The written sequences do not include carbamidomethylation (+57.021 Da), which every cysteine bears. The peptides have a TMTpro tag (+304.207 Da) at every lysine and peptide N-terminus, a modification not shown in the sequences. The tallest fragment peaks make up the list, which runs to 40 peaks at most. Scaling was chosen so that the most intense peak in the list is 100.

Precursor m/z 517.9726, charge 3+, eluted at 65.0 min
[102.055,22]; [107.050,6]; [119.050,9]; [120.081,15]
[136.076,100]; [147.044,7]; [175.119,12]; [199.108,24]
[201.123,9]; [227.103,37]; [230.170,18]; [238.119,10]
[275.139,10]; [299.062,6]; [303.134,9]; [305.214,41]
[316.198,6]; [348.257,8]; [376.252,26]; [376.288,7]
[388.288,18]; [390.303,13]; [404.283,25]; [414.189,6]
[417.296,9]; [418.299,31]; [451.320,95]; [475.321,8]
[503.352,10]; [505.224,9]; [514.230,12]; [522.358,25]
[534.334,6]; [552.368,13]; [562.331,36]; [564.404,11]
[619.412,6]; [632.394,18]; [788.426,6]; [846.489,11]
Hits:
1. AWPEAELK (0.99)
Modified residues: only the fixed ones
Elemental formula: C60[13C]14H116N12[15N]4O19
Share of listed intensity explained: 34%
Bonds covered: 5 of 7
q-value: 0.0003
Neutral mass: 1550.896 Da
Residues the ladder does not order: P3-E4, A5-E6
Peak assignments: immonium E 102.055, intact tag 305.214, a1 348.257, b1 376.252, y1 451.320, a2 534.334, b2 562.331, y2 564.404, b4 788.426

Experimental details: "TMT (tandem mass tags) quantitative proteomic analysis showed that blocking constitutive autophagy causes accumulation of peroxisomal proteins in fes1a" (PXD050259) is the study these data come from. Species of origin: Arabidopsis thaliana. The peptides come from proteins digested with trypsin. MS/MS on Q Exactive HF, fragmentation by HCD.